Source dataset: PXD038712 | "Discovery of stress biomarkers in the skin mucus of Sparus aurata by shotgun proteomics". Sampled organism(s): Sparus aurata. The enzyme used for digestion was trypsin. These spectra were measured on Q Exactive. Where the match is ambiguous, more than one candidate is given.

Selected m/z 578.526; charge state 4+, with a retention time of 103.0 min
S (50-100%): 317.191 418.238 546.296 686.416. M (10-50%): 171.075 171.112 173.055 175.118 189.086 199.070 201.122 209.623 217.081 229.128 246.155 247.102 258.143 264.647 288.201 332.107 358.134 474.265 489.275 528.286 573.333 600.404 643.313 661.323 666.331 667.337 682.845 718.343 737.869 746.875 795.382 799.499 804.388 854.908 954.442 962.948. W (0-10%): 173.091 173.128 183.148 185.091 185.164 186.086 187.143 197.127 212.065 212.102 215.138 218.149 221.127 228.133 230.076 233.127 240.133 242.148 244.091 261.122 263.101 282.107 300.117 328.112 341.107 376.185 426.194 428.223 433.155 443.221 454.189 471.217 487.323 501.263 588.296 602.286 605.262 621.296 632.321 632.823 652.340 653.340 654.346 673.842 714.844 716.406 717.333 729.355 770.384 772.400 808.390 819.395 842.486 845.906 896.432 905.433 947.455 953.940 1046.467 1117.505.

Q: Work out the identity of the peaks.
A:
y1 +R: 175.118
y2 +A: 246.155
y3 +A: 317.191
y4 +T: 418.238
y4^2+: 209.623
y5 +A: 489.275
y6 +G: 546.296
y7 +D: 661.323
y8 +F: 808.390
y12^2+: 632.321
y13^2+ +T: 682.845
y14^2+ +Q: 746.875
y15^2+ +D: 804.388
y16^2+ +T: 854.908
y17^2+ +T: 905.433
y18^2+ +D: 962.948
b2 +GL: 171.112
b3 +S: 258.143
y2-NH3: 229.128
y6-H2O: 528.286
y6-H2O^2+: 264.647
y7-H2O: 643.313
y13-H2O^2+: 673.842
y14-H2O^2+: 737.869
y15-H2O^2+: 795.382
y16-H2O^2+: 845.906
y17-H2O^2+: 896.432
y18-H2O^2+: 953.940
y18-NH3^2+: 954.442
b3-H2O: 240.133
internal DG: 173.055
internal AT: 173.091
internal LS-CO: 173.128
internal TL-CO: 187.143
internal SE-CO: 189.086
internal TL-H2O: 197.127
internal SE-H2O: 199.070
internal LS: 201.122
internal TL: 215.138
internal SE: 217.081
internal DQ: 244.091
internal FD: 263.101
internal SED: 332.107
internal SEDT: 433.155
y12^2+ isotope: 632.823

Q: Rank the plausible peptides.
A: GLSEDTTDQTLRDAFDGATAAR
Certainty: very high
Competing matches: n/a

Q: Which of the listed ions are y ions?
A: y1, y2, y3, y4, y5, y6, y7, y8, y12, y13, y14, y15, y16, y17 and y18.

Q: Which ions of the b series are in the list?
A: b2 and b3.

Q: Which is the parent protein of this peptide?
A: Nucleolin (ncl, A0A671Z3U5), residues 541 to 562.